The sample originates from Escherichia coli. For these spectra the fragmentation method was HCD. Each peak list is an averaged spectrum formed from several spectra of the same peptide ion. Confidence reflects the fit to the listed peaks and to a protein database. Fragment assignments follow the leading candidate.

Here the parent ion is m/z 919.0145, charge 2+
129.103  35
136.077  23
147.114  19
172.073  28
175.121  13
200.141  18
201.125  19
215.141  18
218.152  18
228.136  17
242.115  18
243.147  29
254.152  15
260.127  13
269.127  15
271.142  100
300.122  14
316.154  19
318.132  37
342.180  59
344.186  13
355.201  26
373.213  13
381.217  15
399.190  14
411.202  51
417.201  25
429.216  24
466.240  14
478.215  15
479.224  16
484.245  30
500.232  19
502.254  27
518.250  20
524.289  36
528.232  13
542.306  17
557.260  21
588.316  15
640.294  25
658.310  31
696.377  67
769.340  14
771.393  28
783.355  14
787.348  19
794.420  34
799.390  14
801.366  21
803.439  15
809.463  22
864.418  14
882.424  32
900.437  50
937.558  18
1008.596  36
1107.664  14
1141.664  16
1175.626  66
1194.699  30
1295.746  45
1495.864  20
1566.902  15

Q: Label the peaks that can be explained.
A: 129.103 y1-H2O, 136.077 Imm-Y, 147.114 y1, 172.073 b2, 200.141 y2-H2O, 201.125 y2-NH3, 215.141 LT internal, 218.152 y2, 243.147 a3, 271.142 b3, 342.180 b4, 373.213 ASLT internal, 381.217 y3, 411.202 b5-H2O, 429.216 b5, 524.289 b6-H2O, 696.377 y6, 809.463 y7, 937.558 y8, 1008.596 y9, 1107.664 y10, 1141.664 b12, 1194.699 y11, 1295.746 y12, 1495.864 y14, 1566.902 y15

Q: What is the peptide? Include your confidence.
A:
1. (carb)-GAVASLTSVAKLPFAYAK (99%)

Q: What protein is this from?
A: Formate acetyltransferase 1 (pflB, P09373), residues 644 to 661.

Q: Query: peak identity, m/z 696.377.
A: The peak at m/z 696.377 is the ion y6, which here means the last 6 residues (PFAYAK), charge 1+.

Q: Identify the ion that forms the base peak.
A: That's b3 at m/z 271.142, in other words the first 3 residues (GAV), charge 1+.

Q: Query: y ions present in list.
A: y1, y2, y3, y6, y7, y8, y9, y10, y11, y12, y14 and y15.